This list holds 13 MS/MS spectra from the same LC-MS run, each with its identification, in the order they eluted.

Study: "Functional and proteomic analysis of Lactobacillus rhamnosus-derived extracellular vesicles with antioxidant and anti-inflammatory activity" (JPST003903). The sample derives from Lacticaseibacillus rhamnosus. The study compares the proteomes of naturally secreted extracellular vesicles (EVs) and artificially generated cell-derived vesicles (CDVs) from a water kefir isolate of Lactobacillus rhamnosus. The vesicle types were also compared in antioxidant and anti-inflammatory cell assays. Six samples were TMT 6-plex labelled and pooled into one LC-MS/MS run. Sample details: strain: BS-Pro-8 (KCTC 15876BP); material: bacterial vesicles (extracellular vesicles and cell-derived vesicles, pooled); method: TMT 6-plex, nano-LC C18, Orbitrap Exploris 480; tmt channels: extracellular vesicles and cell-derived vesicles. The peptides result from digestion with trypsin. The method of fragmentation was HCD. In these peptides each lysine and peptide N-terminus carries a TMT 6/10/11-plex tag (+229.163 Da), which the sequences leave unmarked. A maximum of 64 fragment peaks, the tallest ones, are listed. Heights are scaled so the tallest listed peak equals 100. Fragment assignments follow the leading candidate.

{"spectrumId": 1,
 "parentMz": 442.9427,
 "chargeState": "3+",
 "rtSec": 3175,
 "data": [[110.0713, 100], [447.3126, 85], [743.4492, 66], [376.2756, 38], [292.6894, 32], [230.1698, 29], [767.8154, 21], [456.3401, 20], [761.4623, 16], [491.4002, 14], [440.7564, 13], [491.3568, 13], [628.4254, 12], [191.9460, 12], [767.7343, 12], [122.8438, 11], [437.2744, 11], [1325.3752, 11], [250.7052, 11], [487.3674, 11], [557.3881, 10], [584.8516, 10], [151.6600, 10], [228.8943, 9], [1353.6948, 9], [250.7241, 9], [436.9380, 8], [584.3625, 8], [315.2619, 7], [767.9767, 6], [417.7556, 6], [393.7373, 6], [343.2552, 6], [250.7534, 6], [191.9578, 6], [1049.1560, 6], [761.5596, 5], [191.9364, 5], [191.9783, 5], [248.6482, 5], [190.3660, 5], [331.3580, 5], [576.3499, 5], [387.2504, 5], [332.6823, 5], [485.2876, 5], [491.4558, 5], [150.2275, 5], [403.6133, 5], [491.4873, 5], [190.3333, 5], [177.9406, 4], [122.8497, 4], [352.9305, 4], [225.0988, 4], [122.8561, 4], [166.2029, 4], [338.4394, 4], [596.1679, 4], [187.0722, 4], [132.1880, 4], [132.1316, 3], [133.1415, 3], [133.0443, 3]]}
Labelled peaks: 110.07 (imm. H) | 187.07 (internal AD) | 230.17 (intact tag) | 292.69 (y3^2) | 315.26 (a1) | 343.26 (b1) | 376.28 (y1) | 436.94 (p-H2O^3) | 437.27 (p-NH3^3) | 440.76 (b6^2) | 447.31 (y2) | 456.34 (b2) | 557.39 (b3) | 584.36 (y3) | 628.43 (b4) | 743.45 (b5)
Ranking:
1. ILTADHAK | firm, 99%
Order not fixed by the main ion series: none

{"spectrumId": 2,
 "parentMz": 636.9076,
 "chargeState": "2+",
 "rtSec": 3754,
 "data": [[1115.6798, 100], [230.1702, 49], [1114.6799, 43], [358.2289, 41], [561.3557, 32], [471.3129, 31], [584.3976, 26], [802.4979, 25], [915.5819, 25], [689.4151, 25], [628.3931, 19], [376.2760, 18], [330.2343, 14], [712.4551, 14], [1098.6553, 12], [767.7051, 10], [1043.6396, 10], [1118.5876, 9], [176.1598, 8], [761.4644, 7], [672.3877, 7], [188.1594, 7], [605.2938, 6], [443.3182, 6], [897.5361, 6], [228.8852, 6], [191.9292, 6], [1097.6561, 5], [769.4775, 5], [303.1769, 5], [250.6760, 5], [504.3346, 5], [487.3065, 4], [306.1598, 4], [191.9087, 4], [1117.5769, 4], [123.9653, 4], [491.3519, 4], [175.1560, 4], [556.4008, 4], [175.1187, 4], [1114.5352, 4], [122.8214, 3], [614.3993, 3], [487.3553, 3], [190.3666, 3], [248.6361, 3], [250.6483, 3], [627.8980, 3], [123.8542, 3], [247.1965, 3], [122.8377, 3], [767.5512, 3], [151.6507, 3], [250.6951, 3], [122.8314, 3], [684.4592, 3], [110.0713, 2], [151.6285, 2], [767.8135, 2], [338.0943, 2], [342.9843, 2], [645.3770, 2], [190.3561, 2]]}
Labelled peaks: 230.17 (intact tag) | 330.23 (a1) | 358.23 (b1) | 376.28 (y1) | 443.32 (a2) | 471.31 (b2) | 487.31 (y2-NH3) | 504.33 (y2) | 556.40 (a3) | 561.36 (y3) | 584.40 (b3) | 627.90 (p-H2O^2) | 628.39 (p-NH3^2) | 672.39 (y4-NH3) | 684.46 (a4) | 689.42 (y4) | 712.46 (b4) | 769.48 (b5) | 802.50 (y5) | 897.54 (b6) | 915.58 (y6)
Ranking:
1. QLLQGQK | firm, 99%
Order not fixed by the main ion series: none

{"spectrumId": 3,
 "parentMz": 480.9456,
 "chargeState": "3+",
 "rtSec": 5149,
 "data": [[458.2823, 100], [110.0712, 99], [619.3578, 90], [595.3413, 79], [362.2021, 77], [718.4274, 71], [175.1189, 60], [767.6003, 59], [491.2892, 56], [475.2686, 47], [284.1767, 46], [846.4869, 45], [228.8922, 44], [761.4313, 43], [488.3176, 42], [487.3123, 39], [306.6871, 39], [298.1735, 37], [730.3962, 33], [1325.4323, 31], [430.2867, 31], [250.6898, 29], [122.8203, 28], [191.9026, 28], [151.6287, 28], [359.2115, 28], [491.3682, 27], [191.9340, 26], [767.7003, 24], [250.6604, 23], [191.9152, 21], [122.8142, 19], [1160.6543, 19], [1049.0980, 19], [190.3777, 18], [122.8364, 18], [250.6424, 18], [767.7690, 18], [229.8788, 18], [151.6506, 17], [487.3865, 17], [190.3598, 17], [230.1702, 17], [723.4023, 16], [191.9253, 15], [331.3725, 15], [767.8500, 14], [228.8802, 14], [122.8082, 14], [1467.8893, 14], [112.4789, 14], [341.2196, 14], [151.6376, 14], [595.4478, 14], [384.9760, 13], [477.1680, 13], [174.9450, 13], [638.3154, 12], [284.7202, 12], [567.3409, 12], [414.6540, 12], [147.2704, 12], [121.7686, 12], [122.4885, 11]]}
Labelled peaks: 110.07 (imm. H) | 175.12 (y1) | 230.17 (intact tag) | 298.17 (b3^2) | 359.21 (b1) | 362.20 (b4^2) | 430.29 (a2) | 458.28 (b2) | 475.27 (p-NH3^3) | 488.32 (y4) | 567.34 (a3) | 595.34 (b3) | 619.36 (y5) | 718.43 (y6) | 723.40 (b4) | 846.49 (y7)
Ranking:
1. EVHQVMSILR | firm, 99%
Order not fixed by the main ion series: S7-L9

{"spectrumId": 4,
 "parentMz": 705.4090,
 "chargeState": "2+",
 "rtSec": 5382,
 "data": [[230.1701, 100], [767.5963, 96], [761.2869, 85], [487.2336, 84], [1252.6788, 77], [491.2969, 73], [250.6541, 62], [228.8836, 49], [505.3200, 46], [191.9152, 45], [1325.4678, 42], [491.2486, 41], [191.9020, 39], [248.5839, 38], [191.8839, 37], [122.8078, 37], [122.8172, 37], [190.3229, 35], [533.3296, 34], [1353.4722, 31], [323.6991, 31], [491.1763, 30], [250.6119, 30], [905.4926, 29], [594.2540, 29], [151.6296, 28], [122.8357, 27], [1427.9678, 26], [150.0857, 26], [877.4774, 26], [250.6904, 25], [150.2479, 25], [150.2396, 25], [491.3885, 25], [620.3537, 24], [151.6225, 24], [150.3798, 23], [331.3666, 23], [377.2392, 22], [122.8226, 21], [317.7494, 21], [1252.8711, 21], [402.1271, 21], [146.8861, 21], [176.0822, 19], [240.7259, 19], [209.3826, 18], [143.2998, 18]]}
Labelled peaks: 230.17 (intact tag) | 377.24 (b1) | 505.32 (y2) | 533.33 (b3) | 620.35 (b4) | 877.48 (y6) | 905.49 (b7)
Ranking:
1. FGVSVADEK | good, 90%
Order not fixed by the main ion series: G2-V3, V5-D7, E8-K9

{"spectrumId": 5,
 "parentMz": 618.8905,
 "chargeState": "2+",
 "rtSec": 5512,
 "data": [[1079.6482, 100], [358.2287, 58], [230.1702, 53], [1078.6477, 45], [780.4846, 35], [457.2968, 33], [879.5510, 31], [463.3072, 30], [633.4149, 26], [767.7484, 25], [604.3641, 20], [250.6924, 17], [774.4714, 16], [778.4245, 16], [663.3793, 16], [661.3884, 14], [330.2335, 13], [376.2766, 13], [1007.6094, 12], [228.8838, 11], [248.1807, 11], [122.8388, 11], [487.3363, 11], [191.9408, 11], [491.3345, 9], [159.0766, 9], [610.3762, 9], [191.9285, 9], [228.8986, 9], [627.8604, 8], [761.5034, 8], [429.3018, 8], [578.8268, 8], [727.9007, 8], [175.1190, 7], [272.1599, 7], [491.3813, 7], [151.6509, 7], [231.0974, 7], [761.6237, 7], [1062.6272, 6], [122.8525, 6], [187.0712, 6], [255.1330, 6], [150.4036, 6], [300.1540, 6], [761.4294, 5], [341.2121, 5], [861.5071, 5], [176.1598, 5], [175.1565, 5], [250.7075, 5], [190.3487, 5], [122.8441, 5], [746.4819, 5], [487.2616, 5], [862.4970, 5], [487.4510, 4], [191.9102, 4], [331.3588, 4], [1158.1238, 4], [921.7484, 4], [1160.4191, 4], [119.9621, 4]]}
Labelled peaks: 230.17 (intact tag) | 330.23 (a1) | 358.23 (b1) | 376.28 (y1) | 429.30 (a2) | 457.30 (b2) | 463.31 (y2) | 604.36 (b3) | 610.38 (p-NH3^2) | 633.41 (y4) | 661.39 (b4) | 746.48 (a5) | 774.47 (b5) | 780.48 (y5) | 861.51 (b6) | 879.55 (y6)
Ranking:
1. QVFGISK | firm, 99%
Order not fixed by the main ion series: none

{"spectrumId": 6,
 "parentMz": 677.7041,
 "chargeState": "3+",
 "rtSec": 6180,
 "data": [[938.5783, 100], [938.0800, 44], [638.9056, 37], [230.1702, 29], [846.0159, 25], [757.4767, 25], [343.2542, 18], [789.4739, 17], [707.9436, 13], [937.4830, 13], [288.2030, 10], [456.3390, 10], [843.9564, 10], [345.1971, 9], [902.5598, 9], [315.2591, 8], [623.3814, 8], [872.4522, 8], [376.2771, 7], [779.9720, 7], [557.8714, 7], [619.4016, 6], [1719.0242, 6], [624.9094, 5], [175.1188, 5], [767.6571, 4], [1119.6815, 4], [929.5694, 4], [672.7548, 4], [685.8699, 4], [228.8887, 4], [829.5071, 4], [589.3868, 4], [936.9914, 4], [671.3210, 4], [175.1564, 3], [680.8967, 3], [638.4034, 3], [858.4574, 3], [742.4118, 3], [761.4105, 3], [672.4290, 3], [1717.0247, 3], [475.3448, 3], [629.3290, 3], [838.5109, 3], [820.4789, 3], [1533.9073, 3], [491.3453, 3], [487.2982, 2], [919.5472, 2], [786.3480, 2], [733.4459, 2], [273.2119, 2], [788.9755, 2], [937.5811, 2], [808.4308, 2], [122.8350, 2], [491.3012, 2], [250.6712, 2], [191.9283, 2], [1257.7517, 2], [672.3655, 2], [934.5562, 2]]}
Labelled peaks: 175.12 (y1) | 230.17 (intact tag) | 288.20 (y2) | 345.20 (b1) | 623.38 (y8^2) | 629.33 (b7^2) | 671.32 (b4) | 680.90 (y9^2) | 685.87 (b8^2) | 742.41 (b9^2) | 786.35 (b5) | 843.96 (y12^2) | 872.45 (b11^2)
Ranking:
1. DPNDDKNIIMEIR | good, 90%
Order not fixed by the main ion series: P2-D4, K6-N7, M10-E11
Apparently also in the isolation window: ILYGGSVKPANVK [z=3] - 376.28 (y1) | 456.34 (b2) | 475.34 (y2) | 589.39 (y3) | 619.40 (b3) | 733.45 (b5) | 757.48 (y5) | 820.48 (b6) | 919.55 (b7)

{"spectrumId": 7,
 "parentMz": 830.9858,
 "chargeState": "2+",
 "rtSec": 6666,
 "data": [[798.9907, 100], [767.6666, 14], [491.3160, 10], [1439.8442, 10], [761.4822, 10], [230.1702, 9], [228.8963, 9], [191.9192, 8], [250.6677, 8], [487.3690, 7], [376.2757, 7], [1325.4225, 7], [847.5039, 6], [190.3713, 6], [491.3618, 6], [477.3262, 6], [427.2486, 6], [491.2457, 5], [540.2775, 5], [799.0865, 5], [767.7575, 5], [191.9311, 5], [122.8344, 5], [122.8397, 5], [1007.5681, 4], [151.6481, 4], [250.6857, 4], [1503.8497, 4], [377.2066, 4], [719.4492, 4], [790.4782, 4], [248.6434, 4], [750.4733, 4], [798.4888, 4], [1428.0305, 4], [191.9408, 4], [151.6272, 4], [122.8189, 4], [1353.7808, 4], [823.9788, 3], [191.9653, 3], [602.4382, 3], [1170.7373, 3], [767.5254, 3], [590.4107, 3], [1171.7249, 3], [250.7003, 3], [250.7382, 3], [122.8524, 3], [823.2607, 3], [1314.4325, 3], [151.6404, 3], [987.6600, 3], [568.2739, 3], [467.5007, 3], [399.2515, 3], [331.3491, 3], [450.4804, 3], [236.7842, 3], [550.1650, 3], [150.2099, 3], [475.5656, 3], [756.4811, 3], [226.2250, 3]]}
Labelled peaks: 230.17 (intact tag) | 376.28 (y1) | 377.21 (b1) | 427.25 (b2-CH4SO) | 477.33 (y2) | 491.25 (b2) | 590.41 (y3) | 719.45 (y4) | 750.47 (b5-CH4SO) | 798.99 (p-CH4SO^2) | 847.50 (y5) | 1007.57 (b7-CH4SO) | 1170.74 (y8)
Ranking:
1. M(+15.99)NPLIQEITK | good, 90%
Order not fixed by the main ion series: P3-I5

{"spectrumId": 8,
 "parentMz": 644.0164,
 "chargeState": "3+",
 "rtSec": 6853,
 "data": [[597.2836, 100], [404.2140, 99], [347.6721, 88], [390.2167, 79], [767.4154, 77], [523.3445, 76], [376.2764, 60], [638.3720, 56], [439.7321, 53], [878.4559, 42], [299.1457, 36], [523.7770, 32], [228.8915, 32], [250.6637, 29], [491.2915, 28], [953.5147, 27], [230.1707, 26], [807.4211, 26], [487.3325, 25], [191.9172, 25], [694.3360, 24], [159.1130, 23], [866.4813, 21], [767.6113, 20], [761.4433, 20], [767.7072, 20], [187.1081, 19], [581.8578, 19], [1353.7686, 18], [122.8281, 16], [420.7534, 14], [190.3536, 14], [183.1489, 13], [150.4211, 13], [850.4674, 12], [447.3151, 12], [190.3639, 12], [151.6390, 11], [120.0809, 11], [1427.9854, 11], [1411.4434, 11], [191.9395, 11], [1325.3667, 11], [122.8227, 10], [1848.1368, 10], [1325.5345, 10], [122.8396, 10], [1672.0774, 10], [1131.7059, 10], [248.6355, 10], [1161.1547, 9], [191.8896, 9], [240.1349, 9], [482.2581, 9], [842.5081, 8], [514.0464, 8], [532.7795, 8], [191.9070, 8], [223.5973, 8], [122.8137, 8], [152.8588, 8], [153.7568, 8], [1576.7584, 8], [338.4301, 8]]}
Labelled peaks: 120.08 (imm. F) | 159.11 (internal VS-CO) | 187.11 (internal VS) | 230.17 (intact tag) | 299.15 (b3^2) | 347.67 (b4^2) | 376.28 (y1) | 404.21 (b5^2) | 439.73 (b6^2) | 482.26 (b2) | 523.34 (y2) | 523.78 (b8-H2O^2) | 532.78 (b8^2) | 597.28 (b3) | 638.37 (y3) | 694.34 (b4) | 767.42 (y4) | 807.42 (b5) | 850.47 (a6) | 866.48 (y5) | 878.46 (b6) | 953.51 (y6)
Ranking:
1. HDDPLAVSVEDFK | firm, 99%
Order not fixed by the main ion series: H1-D2

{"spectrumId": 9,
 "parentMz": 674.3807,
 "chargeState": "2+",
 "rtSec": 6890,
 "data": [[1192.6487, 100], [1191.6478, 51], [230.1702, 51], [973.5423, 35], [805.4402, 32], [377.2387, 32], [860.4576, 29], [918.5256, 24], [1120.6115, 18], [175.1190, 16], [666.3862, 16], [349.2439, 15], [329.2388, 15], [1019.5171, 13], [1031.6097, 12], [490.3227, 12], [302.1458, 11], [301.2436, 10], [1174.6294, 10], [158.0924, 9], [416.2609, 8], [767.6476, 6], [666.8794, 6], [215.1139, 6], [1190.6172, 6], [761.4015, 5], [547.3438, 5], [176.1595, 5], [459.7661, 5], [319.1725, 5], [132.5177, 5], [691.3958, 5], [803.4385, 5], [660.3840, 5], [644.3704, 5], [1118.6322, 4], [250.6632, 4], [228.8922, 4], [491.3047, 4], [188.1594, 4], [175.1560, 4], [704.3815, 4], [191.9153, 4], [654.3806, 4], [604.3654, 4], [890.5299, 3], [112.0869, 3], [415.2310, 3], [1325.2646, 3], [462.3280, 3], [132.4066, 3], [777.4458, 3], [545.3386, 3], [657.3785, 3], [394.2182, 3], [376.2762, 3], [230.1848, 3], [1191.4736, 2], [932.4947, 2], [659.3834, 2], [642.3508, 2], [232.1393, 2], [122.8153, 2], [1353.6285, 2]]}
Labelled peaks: 112.09 (imm. R-NH3) | 158.09 (y1-NH3) | 175.12 (y1) | 215.11 (y2-NH3) | 230.17 (intact tag) | 232.14 (y2) | 301.24 (a1) | 329.24 (b1) | 416.26 (y4) | 644.37 (y6) | 704.38 (b4) | 932.49 (b6) | 1019.52 (y9)
Ranking:
1. VPYDLDALGR | good, 90%
Order not fixed by the main ion series: P2-D4, L5-D6, A7-L8

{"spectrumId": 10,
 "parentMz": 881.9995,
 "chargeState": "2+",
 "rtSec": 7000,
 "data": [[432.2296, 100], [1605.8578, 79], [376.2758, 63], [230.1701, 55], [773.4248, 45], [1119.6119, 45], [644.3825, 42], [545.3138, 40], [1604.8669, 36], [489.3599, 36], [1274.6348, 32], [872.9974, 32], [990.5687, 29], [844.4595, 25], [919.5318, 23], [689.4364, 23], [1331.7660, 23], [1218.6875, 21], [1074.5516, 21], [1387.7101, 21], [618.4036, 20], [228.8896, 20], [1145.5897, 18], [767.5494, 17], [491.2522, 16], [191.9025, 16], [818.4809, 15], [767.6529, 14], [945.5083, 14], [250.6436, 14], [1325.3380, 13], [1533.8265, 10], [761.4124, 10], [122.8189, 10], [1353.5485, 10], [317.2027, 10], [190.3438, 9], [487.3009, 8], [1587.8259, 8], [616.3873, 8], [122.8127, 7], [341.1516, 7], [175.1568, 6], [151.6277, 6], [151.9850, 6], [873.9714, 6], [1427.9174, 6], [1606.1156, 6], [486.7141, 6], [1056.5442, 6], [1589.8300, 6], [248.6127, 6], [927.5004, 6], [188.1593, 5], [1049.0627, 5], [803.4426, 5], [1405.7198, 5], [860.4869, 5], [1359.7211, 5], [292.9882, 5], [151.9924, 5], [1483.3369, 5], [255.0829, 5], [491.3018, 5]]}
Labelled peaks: 230.17 (intact tag) | 317.20 (b1) | 376.28 (y1) | 432.23 (b2) | 489.36 (y2) | 545.31 (b3) | 616.39 (a4) | 618.40 (y3) | 644.38 (b4) | 689.44 (y4) | 773.42 (b5) | 818.48 (y5) | 844.46 (b6) | 873.00 (p-H2O^2) | 919.53 (y6) | 927.50 (b7-H2O) | 945.51 (b7) | 990.57 (y7) | 1056.54 (b8-H2O) | 1074.55 (b8) | 1119.61 (y8) | 1145.59 (b9) | 1218.69 (y9) | 1274.63 (b10) | 1331.77 (y10) | 1359.72 (a11) | 1387.71 (b11)
Ranking:
1. SDLVEATEAEIK | firm, 99%
Order not fixed by the main ion series: none

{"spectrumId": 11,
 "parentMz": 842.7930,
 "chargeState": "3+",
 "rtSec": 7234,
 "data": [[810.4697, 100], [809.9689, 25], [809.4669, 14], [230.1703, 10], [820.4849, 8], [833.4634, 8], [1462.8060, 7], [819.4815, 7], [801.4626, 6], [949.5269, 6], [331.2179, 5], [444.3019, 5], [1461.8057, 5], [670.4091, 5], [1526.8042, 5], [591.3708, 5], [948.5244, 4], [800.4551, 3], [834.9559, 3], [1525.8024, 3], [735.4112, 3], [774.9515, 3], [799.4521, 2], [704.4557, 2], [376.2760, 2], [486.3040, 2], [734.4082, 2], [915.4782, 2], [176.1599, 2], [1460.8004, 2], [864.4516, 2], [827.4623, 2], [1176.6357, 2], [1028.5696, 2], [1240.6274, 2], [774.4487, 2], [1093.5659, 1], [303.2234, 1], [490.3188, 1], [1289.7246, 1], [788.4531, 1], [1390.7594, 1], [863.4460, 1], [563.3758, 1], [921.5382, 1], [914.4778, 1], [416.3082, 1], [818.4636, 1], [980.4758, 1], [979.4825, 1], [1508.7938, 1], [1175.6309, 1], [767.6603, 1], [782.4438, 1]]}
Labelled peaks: 230.17 (intact tag) | 303.22 (a1) | 331.22 (b1) | 486.30 (y4) | 948.52 (y8) | 1093.57 (b8) | 1176.64 (b20^2)
Ranking:
1. TM(+15.99)FGPNVTLVTATHPIDPTLR | good, 90%
Order not fixed by the main ion series: M2-T8, L9-T13, H14-D17, P18-L20
Apparently also in the isolation window: TLFLDEPM(+15.99)NK [z=2] - 376.28 (y1) | 444.30 (b2) | 490.32 (y2) | 591.37 (b3) | 704.46 (b4) | 734.41 (y4) | 819.48 (b5) | 863.45 (y5)

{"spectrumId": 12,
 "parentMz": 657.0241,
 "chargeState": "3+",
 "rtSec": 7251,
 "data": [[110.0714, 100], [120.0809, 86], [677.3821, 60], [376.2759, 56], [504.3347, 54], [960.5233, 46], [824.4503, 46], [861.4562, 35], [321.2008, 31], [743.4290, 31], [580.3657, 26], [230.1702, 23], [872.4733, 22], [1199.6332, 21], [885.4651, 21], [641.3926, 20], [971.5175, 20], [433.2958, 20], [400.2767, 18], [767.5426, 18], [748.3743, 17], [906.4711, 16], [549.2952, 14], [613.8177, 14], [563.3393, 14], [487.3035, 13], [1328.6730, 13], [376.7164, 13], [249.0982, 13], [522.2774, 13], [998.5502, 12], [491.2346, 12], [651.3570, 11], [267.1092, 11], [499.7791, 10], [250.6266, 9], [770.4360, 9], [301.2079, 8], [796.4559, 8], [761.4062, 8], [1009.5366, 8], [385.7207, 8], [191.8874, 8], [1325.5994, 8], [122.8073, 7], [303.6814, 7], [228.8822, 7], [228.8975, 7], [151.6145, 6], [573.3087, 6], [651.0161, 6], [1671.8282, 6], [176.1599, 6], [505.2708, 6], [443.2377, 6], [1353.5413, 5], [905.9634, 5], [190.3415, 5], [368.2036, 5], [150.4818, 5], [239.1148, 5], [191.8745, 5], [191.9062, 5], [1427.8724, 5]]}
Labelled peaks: 110.07 (imm. H) | 120.08 (imm. F) | 230.17 (intact tag) | 239.11 (internal EH-CO) | 249.10 (internal EH-H2O) | 267.11 (internal EH) | 301.21 (b1) | 321.20 (y3^2) | 376.28 (y1) | 376.72 (y4-H2O^2) | 385.72 (y4^2) | 400.28 (b2) | 443.24 (y5^2) | 487.30 (y2-NH3) | 499.78 (y6^2) | 504.33 (y2) | 563.34 (b3) | 573.31 (y7^2) | 641.39 (y3) | 651.02 (p-H2O^3) | 677.38 (b4) | 770.44 (y4) | 796.46 (a5) | 824.45 (b5) | 885.47 (y5) | 971.52 (b6) | 998.55 (y6) | 1199.63 (b8) | 1328.67 (b9)
Ranking:
1. AVYNFFLDEHQK | firm, 99%
Order not fixed by the main ion series: none

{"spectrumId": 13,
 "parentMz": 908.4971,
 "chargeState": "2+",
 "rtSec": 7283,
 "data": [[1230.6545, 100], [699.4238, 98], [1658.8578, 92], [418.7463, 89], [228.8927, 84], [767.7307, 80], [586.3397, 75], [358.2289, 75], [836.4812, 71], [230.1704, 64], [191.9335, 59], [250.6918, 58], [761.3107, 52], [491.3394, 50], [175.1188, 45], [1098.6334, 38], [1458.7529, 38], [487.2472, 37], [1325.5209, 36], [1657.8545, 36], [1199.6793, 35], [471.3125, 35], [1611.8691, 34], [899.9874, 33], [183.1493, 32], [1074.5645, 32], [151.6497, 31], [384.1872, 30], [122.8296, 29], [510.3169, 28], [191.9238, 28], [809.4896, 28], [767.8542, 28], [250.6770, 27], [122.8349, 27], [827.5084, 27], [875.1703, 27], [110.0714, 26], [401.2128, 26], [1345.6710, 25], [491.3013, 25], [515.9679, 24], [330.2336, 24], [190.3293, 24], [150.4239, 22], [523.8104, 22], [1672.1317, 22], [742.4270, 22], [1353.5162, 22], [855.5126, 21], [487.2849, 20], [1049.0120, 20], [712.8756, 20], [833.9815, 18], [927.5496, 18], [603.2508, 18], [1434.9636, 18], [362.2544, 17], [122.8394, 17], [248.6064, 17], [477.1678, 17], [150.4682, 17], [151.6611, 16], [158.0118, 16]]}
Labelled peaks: 175.12 (y1) | 230.17 (intact tag) | 330.23 (a1) | 358.23 (b1) | 384.19 (y3-NH3) | 401.21 (y3) | 471.31 (b2) | 586.34 (b3) | 742.43 (b5) | 855.51 (b6) | 899.99 (p-NH3^2) | 1074.56 (y10) | 1230.65 (y12) | 1345.67 (y13) | 1458.75 (y14)
Ranking:
1. QIDGVIAGMSITPER | firm, 99%
Order not fixed by the main ion series: G4-V5, A7-T12, P13-E14
Apparently also in the isolation window: IQVEHPITEM(+15.99)VTGVDLVQAQLR [z=3] - 699.42 (b4) | 827.51 (y7) | 836.48 (b5) | 1098.63 (y10) | 1199.68 (y11)